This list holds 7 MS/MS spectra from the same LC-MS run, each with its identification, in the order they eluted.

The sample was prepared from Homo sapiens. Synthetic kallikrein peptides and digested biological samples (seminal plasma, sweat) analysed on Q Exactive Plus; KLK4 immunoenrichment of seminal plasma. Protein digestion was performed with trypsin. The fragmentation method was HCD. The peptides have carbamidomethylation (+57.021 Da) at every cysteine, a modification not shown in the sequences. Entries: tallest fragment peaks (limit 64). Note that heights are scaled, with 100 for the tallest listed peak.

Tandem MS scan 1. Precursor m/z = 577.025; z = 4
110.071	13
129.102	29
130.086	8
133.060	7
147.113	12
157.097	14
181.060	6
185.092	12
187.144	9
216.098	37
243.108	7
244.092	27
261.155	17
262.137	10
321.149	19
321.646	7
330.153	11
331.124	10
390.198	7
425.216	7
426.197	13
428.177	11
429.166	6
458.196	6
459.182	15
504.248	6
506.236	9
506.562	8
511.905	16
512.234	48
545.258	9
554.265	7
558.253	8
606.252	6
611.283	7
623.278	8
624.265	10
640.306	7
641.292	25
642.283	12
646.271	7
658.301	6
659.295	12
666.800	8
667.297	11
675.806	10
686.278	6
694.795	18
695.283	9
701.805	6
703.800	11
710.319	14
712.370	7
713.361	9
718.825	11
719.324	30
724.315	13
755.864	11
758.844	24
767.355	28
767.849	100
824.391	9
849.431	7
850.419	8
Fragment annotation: 147.113: y1 +K, 261.155: y2 +N, 390.198: y3 +E, 712.370: y6 +GHK, 849.431: y7 +H, 425.216: y7 2+, 611.283: y10 2+ +DQE, 718.825: y12 2+ +SQ, 767.355: y13 2+ +P, 511.905: y13 3+, 216.098: b2 +SQ, 331.124: b3 +N[Deamidated], 459.182: b4 +Q, 558.253: b5 +V, 659.295: b6 +T, 129.102: y1-H2O, 130.086: y1-NH3, 545.258: y9-NH3 2+, 666.800: y11-NH3 2+, 710.319: y12-NH3 2+, 758.844: y13-NH3 2+, 641.292: b6-H2O, 428.177: internal PSQD, 110.071: immonium H, 667.297: y11-NH3 2+ isotope
Plausible peptides:
1) SQN[Deamidated]QVTIPSQDQEHGHKENK - 85%
2) SQNQ[Deamidated]VTIPSQDQEHGHKENK - 5%
3) SQNQVTIPSQ[Deamidated]DQEHGHKENK - 5%
Same sequence; the site is what is uncertain.
Chemical formula: C94H149N31O37
Matched intensity: 40%

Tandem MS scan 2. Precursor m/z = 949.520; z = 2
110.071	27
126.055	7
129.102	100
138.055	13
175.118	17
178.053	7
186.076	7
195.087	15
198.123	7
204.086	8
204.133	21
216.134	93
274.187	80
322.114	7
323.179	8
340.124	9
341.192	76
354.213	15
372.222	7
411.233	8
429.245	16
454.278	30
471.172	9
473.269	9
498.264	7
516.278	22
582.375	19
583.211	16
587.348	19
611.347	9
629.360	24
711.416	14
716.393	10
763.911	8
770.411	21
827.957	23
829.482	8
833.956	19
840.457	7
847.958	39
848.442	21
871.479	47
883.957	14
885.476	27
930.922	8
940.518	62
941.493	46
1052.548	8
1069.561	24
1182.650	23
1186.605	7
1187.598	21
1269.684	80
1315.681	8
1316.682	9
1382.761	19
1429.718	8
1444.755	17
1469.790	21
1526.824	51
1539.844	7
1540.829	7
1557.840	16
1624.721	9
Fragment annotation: 204.133: y2 +GK, 341.192: y3 +H, 454.278: y4 +I, 582.375: y5 +K, 711.416: y6 +E, 840.457: y7 +E, 941.493: y8 +T, 1069.561: y9 +Q, 1182.650: y10 +I, 1269.684: y11 +S, 1382.761: y12 +I, 1469.790: y13 +S, 1526.824: y14 +G, 763.911: y14 2+, 827.957: y15 2+ +K, 871.479: y16 2+ +S, 372.222: b4, 429.245: b5 +G, 516.278: b6 +S, 629.360: b7 +I, 716.393: b8 +S, 829.482: b9 +I, 1316.682: b13, 1444.755: b14 +K, 1557.840: b15 +I, 847.958: b16 2+ +H, 323.179: y3-H2O, 1052.548: y9-NH3, 354.213: b4-H2O, 411.233: b5-H2O, 498.264: b6-H2O, 611.347: b7-H2O, 1539.844: b15-H2O, 1540.829: b15-NH3, 770.411: b15-H2O 2+, 129.102: a2, 216.134: a3, 940.518: precursor-H2O 2+, 195.087: internal HG, 110.071: immonium H
Plausible peptides:
1) GVSKGSISIQTEEKIHGK - 99%
Chemical formula: C81H140N24O28
Matched intensity: 75%

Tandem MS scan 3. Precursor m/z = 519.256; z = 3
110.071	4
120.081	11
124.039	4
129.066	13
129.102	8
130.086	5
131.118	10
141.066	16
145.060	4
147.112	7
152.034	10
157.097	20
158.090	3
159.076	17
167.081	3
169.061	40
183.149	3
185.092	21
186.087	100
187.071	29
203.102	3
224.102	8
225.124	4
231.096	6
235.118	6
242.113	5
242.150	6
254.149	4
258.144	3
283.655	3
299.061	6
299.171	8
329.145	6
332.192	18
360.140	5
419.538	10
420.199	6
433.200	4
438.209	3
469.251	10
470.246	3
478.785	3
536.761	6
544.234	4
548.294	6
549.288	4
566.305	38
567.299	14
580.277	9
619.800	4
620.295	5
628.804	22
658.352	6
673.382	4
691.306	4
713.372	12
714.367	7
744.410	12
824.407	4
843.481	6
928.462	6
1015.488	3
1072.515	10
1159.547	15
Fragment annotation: 147.112: y1 +K, 332.192: y3 +GQ, 469.251: y4 +H, 566.305: y5 +P, 283.655: y5 2+, 713.372: y6 +F, 928.462: y8 +SQ, 1015.488: y9 +S, 1072.515: y10 +G, 536.761: y10 2+, 1159.547: y11 +S, 580.277: y11 2+, 628.804: y12 2+ +P, 419.538: y12 3+, 186.087: b2 +GQ, 299.171: b3 +L, 129.102: y1-H2O, 130.086: y1-NH3, 258.144: y2-NH3, 824.407: y7-NH3, 619.800: y12-H2O 2+, 620.295: y12-NH3 2+, 169.061: b2-NH3, 158.090: a2, 145.060: internal SG, 157.097: internal PS-CO, 167.081: internal PS-H2O, 185.092: internal PS, 224.102: internal PSG-H2O, 235.118: internal PH, 242.113: internal PSG, 242.150: internal QL, 329.145: internal PSGS, 420.199: internal PHGQ, 544.234: internal PSGSSQ, 110.071: immonium H, 120.081: immonium F
Plausible peptides:
1) GQLPSGSSQFPHGQK at M+1 - 85%
2) GQ[Deamidated]LPSGSSQFPHGQK - 5%
The extra dalton could be deamidation or an isotope peak.
Chemical formula: C67H103N21O22
Matched intensity: 69%

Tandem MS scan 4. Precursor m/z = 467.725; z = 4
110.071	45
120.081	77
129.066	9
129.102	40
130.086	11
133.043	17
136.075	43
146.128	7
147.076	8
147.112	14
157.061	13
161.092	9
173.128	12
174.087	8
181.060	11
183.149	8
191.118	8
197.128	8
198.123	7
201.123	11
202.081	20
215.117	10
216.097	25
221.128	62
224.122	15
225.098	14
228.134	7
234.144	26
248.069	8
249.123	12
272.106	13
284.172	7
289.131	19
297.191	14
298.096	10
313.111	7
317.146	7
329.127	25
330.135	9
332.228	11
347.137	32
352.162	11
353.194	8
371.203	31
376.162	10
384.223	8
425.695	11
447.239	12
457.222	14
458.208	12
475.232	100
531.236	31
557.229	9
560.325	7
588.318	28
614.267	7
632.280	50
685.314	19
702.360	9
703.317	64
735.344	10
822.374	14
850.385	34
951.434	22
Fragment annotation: 147.112: y1 +K, 234.144: y2 +S, 371.203: y3 +H, 531.236: y4 +C, 632.280: y5 +T, 703.317: y6 +A, 352.162: y6 2+, 850.385: y7 +F, 425.695: y7 2+, 951.434: y8 +T, 289.131: b2 +KC, 376.162: b3 +S, 475.232: b4 +V, 588.318: b5 +I, 702.360: b6 +N, 129.102: y1-H2O, 130.086: y1-NH3, 353.194: y3-H2O, 614.267: y5-H2O, 272.106: b2-NH3, 457.222: b4-H2O, 458.208: b4-NH3, 447.239: a4, 560.325: a5, 174.087: internal NS-CO, 202.081: internal NS, 216.097: internal SQ, 221.128: internal TF-CO, 225.098: internal HS, 228.134: internal IN, 248.069: internal CS, 249.123: internal TF, 298.096: internal CH, 317.146: internal SQT, 329.127: internal CSV-H2O, 347.137: internal CSV, 110.071: immonium H, 120.081: immonium F, 133.043: immonium C(cam)
Plausible peptides:
1) KCSVINSQTFATCHSK - 99%
Chemical formula: C77H126N24O26S2
Matched intensity: 77%

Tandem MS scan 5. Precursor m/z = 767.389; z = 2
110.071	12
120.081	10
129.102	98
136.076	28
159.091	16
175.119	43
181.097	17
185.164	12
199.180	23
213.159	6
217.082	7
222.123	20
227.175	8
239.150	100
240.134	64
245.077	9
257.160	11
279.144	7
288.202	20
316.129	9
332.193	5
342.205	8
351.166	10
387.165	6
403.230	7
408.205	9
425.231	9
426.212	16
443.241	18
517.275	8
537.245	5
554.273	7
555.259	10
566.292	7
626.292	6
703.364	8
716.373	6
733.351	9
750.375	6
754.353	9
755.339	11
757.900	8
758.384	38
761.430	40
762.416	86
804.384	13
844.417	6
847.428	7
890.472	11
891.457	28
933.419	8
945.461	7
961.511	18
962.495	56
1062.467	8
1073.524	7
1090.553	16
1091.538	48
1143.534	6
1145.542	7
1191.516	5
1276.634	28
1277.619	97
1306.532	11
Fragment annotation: 175.119: y1 +R, 403.230: y3 +VQ[Deamidated], 566.292: y4 +Y, 762.416: y6 +PV, 891.457: y7 +E, 962.495: y8 +A, 1091.538: y9 +E, 1277.619: y10 +W, 703.364: y11 2+ +K, 257.160: b2 +QK, 443.241: b3 +W, 945.461: y8-NH3, 1073.524: y9-H2O, 239.150: b2-H2O, 240.134: b2-NH3, 425.231: b3-H2O, 426.212: b3-NH3, 554.273: b4-H2O, 555.259: b4-NH3, 626.292: b5-NH3, 754.353: b6-H2O, 755.339: b6-NH3, 758.384: precursor-H2O 2+, 316.129: internal WE, 387.165: internal WEA, 136.076: immonium Y, 159.091: immonium W
Plausible peptides:
1) QKWEAEPVYVQ[Deamidated]R - 99%
Chemical formula: C70H104N18O21
Matched intensity: 60%

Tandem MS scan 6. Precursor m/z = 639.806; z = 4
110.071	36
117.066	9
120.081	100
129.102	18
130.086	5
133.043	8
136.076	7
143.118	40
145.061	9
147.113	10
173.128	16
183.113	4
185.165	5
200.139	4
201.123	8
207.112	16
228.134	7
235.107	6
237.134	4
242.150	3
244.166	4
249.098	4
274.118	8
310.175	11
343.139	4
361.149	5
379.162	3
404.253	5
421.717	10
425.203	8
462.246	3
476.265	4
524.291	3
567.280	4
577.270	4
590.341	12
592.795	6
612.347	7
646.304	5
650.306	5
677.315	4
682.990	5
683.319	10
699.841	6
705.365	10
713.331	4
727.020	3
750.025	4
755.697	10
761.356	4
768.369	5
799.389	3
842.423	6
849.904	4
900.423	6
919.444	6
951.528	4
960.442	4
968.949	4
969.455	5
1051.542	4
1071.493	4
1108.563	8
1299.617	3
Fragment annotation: 147.113: y1 +K, 590.341: y4 +WTR, 705.365: y5 +D, 842.423: y6 +H, 421.717: y6 2+, 1071.493: y8 +ND, 592.795: y9 2+ +I, 1299.617: y10 +D, 650.306: y10 2+, 699.841: y11 2+ +V, 768.369: y12 2+ +H, 849.904: y13 2+ +Y, 900.423: y14 2+ +T, 968.949: y15 2+ +H, 646.304: y15 3+, 755.697: y18 3+ +SIQ, 145.061: b2 +GS, 379.162: b4 +FS, 129.102: y1-H2O, 130.086: y1-NH3, 960.442: y15-NH3 2+, 274.118: b3-H2O, 361.149: b4-H2O, 117.066: a2, 173.128: internal SI-CO, 183.113: internal SI-H2O, 200.139: internal IN-CO, 201.123: internal SI, 207.112: internal SF-CO, 228.134: internal IN, 235.107: internal SF, 237.134: internal HV, 242.150: internal IQ, 110.071: immonium H, 120.081: immonium F, 136.076: immonium Y, 969.455: y15 2+ isotope
Plausible peptides:
1) GSFSIQHTYHVDINDHDWTRK - 99%
Chemical formula: C113H162N34O35
Matched intensity: 69%

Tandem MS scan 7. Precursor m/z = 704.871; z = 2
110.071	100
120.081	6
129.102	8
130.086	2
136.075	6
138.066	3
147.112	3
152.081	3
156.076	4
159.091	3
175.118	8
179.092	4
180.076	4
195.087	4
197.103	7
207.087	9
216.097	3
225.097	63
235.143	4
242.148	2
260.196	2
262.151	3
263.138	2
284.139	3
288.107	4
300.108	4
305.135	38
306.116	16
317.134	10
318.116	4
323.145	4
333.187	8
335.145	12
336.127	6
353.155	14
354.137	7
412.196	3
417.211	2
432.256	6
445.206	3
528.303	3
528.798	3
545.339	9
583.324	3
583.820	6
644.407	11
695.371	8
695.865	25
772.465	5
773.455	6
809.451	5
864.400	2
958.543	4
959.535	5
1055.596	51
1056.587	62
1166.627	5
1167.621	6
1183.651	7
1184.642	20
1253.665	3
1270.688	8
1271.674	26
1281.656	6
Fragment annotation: 175.118: y1 +R, 262.151: y2 +S, 333.187: y3 +A, 432.256: y4 +V, 545.339: y5 +L, 644.407: y6 +V, 773.455: y7 +Q[Deamidated], 959.535: y8 +W, 1056.587: y9 +P, 528.798: y9 2+, 1184.642: y10 +Q, 1271.674: y11 +S, 225.097: b2 +HS, 353.155: b3 +Q, 864.400: b7, 1166.627: y10-H2O, 1167.621: y10-NH3, 583.820: y10-H2O 2+, 1253.665: y11-H2O, 207.087: b2-H2O, 335.145: b3-H2O, 336.127: b3-NH3, 197.103: a2, 695.865: precursor-H2O 2+, 216.097: internal SQ, 284.139: internal PW, 412.196: internal QPW, 110.071: immonium H, 159.091: immonium W
Plausible peptides:
1) HSQPWQ[Deamidated]VLVASR - 90%
2) HSQ[Deamidated]PWQVLVASR - 5%
Same sequence; the site is what is uncertain.
Chemical formula: C63H97N19O18
Matched intensity: 64%